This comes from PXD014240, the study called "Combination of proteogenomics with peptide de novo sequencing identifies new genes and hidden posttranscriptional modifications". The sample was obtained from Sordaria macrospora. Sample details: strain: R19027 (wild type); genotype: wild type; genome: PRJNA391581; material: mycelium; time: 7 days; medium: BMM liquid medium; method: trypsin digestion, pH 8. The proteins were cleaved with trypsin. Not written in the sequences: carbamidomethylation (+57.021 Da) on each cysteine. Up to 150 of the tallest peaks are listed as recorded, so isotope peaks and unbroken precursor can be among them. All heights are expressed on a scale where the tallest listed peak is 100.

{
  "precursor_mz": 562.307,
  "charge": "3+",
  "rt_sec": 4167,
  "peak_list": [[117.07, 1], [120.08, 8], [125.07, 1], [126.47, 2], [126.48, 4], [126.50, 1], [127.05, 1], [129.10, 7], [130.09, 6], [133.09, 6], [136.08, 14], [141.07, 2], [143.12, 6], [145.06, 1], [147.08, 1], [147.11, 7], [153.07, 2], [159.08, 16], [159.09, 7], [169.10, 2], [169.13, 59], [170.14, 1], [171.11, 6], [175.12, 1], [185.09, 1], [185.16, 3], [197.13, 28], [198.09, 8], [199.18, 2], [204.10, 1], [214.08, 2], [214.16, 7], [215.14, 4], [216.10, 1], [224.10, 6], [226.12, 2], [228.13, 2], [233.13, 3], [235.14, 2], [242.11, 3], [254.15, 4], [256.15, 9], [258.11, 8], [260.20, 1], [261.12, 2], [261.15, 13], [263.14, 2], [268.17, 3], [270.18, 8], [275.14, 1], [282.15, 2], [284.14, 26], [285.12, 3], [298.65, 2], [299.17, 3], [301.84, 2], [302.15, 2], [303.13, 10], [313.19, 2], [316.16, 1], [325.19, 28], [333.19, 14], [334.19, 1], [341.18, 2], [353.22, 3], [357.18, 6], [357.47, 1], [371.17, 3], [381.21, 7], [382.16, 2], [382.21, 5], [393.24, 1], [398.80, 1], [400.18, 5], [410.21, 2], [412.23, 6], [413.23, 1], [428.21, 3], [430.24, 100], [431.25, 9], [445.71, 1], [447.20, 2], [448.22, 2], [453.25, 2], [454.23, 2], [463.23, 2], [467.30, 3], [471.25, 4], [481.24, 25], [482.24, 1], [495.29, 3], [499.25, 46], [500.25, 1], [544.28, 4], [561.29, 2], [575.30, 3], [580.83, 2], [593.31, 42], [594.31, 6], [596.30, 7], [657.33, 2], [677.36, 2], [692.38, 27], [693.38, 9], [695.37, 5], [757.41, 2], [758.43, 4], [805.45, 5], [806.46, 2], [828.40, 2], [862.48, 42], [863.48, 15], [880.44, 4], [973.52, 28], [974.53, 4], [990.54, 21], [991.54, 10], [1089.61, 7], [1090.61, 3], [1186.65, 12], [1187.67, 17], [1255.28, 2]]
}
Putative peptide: ASGSPVPVQGIVYPWK
Certainty: high
Modified residues: none
Monoisotopic mass: 1683.8984 Da
Cleavages seen: 14 of 15
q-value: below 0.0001
Protein: RTT106 protein (rtt106, A0A8S9A1S6)
Location: 125-140
Species: Sordaria macrospora
Precursor neutral mass: 1683.899 Da
Order taken from the database: A1-S2
Peak labels:
- 147.11: y1
- 333.19: y2
- 430.24: y3
- 593.31: y4
- 692.38: y5
- 805.45: y6
- 862.48: y7
- 990.54: y8
- 1089.61: y9
- 1186.65: y10
- 159.08: b2
- 216.10: b3
- 303.13: b4
- 400.18: b5
- 499.25: b6
- 596.30: b7
- 695.37: b8
- 880.44: b10
- 129.10: y1-H2O
- 130.09: y1-NH3
- 316.16: y2-NH3
- 575.30: y4-H2O
- 973.52: y8-NH3
- 141.07: b2-H2O
- 198.09: b3-H2O
- 285.12: b4-H2O
- 481.24: b6-H2O
- 677.36: b8-H2O
- 471.25: a6
- 117.07: SG-CO internal
- 127.05: SG-H2O internal
- 143.12: GI-CO internal
- 145.06: SG internal
- 169.13: PV-CO internal
- 171.11: GI internal
- 185.09: SP internal
- 197.13: PV internal
- 224.10: GSP-H2O internal
- 228.13: VQ internal
- 233.13: YP-CO internal
- 235.14: VY-CO internal
- 242.11: GSP internal
- 256.15: PW-CO internal
- 261.12: YP internal
- 263.14: VY internal
- 270.18: GIV internal
- 284.14: PW internal
- 299.17: QGI internal
- 325.19: PVQ internal
- 341.18: GSPV internal
- 382.21: PVQG internal
- 447.20: YPW internal
- 495.29: PVQGI internal
- 136.08: imm(Y)
- 159.09: imm(W)
- 170.14: PV-CO internal 13C
- 334.19: y2 13C
- 431.25: y3 13C
- 482.24: b6-H2O 13C
- 500.25: b6 13C
- 594.31: y4 13C
- 693.38: y5 13C
- 863.48: y7 13C
- 974.53: y8-NH3 13C
- 991.54: y8 13C
- 1090.61: y9 13C